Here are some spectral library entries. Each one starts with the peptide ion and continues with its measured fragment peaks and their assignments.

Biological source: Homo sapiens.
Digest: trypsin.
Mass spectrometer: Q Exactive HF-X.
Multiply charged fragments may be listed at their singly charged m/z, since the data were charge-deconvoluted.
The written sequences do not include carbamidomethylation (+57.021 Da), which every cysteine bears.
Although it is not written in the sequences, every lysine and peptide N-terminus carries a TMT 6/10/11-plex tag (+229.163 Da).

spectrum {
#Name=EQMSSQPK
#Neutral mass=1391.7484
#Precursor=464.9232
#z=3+
          mass/charge RelativeIntensity [%]                 label
=================================================================
              104.053                   9.0                 imm M
              110.071                  16.3
              112.087                   6.2
              136.076                  12.7
              158.092                   8.6
              175.119                  45.7
              230.170                  42.0           cleaved tag
              237.168                   7.5                  y2^2
              254.146                   4.7
              259.140                   4.8
              343.209                  28.8
              359.212                   5.9                    b1
              376.275                  17.4                    y1
              473.328                  38.4                    y2
              477.241                   6.0
              487.271                  30.5                    b2
              586.339                  17.3
              618.311                   9.9                    b3
              673.475                  15.3
              692.372                  16.4
              701.470                   9.6
              705.343                   6.1                    b4
              855.545                  16.3
              926.618                  23.2
              954.613                  27.2
             1049.630                   7.2
             1078.577                  11.6
             1084.598                   9.9
             1089.683                   7.2
             1117.676                  10.7
             1163.674                   7.5
             1217.683                   6.0
             1220.692                   4.6
             1235.708                  63.6
             1237.589                   6.4
             1238.717                  39.2
             1370.720                   6.6
             1375.812                   6.5
             1392.709                  16.2
             1392.835                 100.0
}
Posterior probability: 0.99